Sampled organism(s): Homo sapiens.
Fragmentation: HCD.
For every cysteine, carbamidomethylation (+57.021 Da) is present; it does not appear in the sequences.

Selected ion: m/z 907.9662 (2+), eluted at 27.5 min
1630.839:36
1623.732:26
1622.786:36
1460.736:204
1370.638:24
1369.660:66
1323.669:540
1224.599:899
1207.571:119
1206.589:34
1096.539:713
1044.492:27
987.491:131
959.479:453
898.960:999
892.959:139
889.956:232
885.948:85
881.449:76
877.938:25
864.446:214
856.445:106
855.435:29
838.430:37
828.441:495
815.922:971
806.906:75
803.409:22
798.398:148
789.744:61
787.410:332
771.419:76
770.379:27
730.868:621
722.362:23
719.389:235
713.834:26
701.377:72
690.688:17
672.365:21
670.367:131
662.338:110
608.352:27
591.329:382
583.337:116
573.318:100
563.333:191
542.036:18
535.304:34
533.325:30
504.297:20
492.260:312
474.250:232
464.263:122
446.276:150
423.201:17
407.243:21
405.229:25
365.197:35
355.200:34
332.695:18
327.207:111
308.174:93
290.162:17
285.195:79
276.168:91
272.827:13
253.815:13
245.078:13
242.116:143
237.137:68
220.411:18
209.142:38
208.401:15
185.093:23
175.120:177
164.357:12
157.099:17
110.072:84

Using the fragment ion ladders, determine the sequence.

Given a precursor m/z of 907.9662 and a charge of 2+, the neutral mass equals 1813.918 Da.

y series from the C-terminal end, starting value H2O + H+ (19.018):
y1 175.120: +156.102 = R
y2 276.168: +101.048 = T
y4 446.276: +170.108 = perhaps A + V, or G + L/I (order unknown)
y5 583.337: +137.061 = H
y6 670.367: +87.030 = S
y7 771.419: +101.052 = T
y8 828.441: +57.022 = G
y9 959.479: +131.038 = M
y10 1096.539: +137.060 = H
y11 1224.599: +128.060 = Q
y12 1323.669: +99.070 = V
y13 1460.736: +137.067 = H
y15 1630.839: +170.103 = perhaps A + V, or G + L/I (order unknown)
From the end of the y ladder to the whole peptide (MH+): 184.09 = perhaps P + S (order unknown)

b series, N-terminal end first, starting from the mass of a proton (1.007):
b2 185.093: +184.086 = perhaps P + S (order unknown)
b3 242.116: +57.023 = G
b4 355.200: +113.084 = L/I
b5 492.260: +137.060 = H
b6 591.329: +99.069 = V
b7 719.389: +128.060 = Q
b8 856.445: +137.056 = H
b9 987.491: +131.046 = M
b(n) 1369.660: +382.169 = residues not identified by this step

These singly charged ions give only part of the sequence: {184.086}GLHVQHMGTSH{170.108}TR. L is written for L/I.

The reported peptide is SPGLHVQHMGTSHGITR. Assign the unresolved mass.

The gap of 184.086 is SP, calculated 184.085.
The gap of 170.108 is GI, calculated 170.106.
Calculated mass 1813.901 Da; observed 1813.918 Da.

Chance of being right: 0.99
Interpreted peaks: Imm-H at 110.07 | a(2)+ at 157.10 | y(1)+ at 175.12 | b(2)+ at 185.09 | internal-HV-CO at 209.14 | internal-HV at 237.14 | b(3)+ at 242.12 | y(2)+ at 276.17 | internal-GLH at 308.17 | a(4)+ at 327.21 | b(4)+ at 355.20 | internal-HVQ at 365.20 | internal-PGLH at 405.23 | internal-GLHV at 407.24 | y(4)+ at 446.28 | a(5)+ at 464.26 | b(5)-H2O+ at 474.25 | b(5)+ at 492.26 | internal-PGLHV at 504.30 | a(6)+ at 563.33 | b(6)-H2O+ at 573.32 | y(5)+ at 583.34 | b(6)+ at 591.33 | y(12)++ at 662.34 | y(6)+ at 670.37 | b(7)-H2O+ at 701.38 | b(7)+ at 719.39 | y(13)-NH3++ at 722.36 | y(13)++ at 730.87 | b(15)++ at 770.38 | y(7)+ at 771.42 | y(14)++ at 787.41 | y(15)++ at 815.92 | y(8)+ at 828.44 | y(16)-H2O++ at 855.44 | b(8)+ at 856.45 | y(16)++ at 864.45 | p-H2O++ at 898.96 | y(9)+ at 959.48 | b(9)+ at 987.49 | y(10)+ at 1096.54 | y(11)-H2O+ at 1206.59 | y(11)-NH3+ at 1207.57 | y(11)+ at 1224.60 | y(12)+ at 1323.67 | b(13)+ at 1369.66 | y(13)+ at 1460.74 | b(16)-H2O+ at 1622.79 | y(15)+ at 1630.84